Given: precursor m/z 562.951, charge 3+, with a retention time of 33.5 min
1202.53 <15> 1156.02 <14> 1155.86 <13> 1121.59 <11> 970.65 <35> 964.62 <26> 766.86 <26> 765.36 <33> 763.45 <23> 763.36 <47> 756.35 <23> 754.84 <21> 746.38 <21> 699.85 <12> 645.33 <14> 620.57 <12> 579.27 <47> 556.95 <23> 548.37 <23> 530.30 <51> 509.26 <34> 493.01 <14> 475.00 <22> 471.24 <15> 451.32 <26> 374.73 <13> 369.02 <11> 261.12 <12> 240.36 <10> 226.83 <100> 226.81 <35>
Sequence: [TMTpro]-YSN[Deamidated]RDTDLQNR, probability 0.98
Calculated mass: 1685.8294 Da
Share of listed intensity explained: 30%
Cleavages seen: 5 of 10
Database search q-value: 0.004
Order not shown by the fragments: Y1-N3, R4-D5, L8-Q9, N10-R11
Peak annotations:
1202.53 <15> [y10-NH3] 1156.02 <14> [?] 1155.86 <13> [?] 1121.59 <11> [?] 970.65 <35> [?] 964.62 <26> [?] 766.86 <26> [?] 765.36 <33> [?] 763.45 <23> [?] 763.36 <47> [?] 756.35 <23> [?] 754.84 <21> [?] 746.38 <21> [y6] 699.85 <12> [b9²⁺] 645.33 <14> [y5] 620.57 <12> [?] 579.27 <47> [b7²⁺] 556.95 <23> [precursor-H2O³⁺] 548.37 <23> [?] 530.30 <51> [y4] 509.26 <34> [y8²⁺] 493.01 <14> [?] 475.00 <22> [?] 471.24 <15> [b5²⁺] 451.32 <26> [?] 374.73 <13> [?] 369.02 <11> [?] 261.12 <12> [?] 240.36 <10> [?] 226.83 <100> [?] 226.81 <35> [?]

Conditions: Proteins were subjected to digestion with trypsin. Measurements were performed with Orbitrap Fusion Lumos as the instrument.